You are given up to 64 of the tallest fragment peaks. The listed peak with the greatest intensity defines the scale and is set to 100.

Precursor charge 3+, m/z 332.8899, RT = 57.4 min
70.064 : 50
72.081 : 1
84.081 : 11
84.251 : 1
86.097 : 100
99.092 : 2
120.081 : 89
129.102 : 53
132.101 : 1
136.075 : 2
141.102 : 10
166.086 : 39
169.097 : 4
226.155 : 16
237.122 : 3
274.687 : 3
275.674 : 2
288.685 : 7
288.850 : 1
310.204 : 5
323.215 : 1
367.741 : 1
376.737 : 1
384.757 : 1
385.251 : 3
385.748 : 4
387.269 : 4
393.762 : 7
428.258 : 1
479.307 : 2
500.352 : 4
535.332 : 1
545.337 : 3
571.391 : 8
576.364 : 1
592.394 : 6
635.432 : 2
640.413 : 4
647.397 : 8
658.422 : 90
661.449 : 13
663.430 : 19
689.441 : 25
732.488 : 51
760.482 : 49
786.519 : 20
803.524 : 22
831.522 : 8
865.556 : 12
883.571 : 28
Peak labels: {"132.101": "y1", "387.269": "y3", "500.352": "y4", "571.391": "y5", "658.422": "y6", "786.519": "y7", "393.762": "y7++", "883.571": "y8", "865.556": "b8", "640.413": "y6-H2O", "384.757": "y7-H2O++", "385.251": "y7-NH3++", "226.155": "internal PK", "428.258": "internal SAIR", "70.064": "imm(P)", "72.081": "imm(V)", "84.081": "imm(K-NH3)", "86.097": "imm(L/I)"}
Peptide: IPKSAIRVI (0.99)
Calculated monoisotopic mass: 995.6492 Da | Error: -1.3 ppm | Matched intensity: 45% | Cleavages seen: 7 of 8 | From protein: DnaJ homolog subfamily C member 13 (DNAJC13, O75165) | Residues whose order the peaks leave open: R7-V8

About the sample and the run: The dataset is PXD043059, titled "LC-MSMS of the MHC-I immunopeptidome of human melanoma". The sample was prepared from Homo sapiens. The sample: extract: MHC class I immunoprecipitated peptides. Digestion: none; peptides measured without protease treatment. These spectra were measured on orbitrap.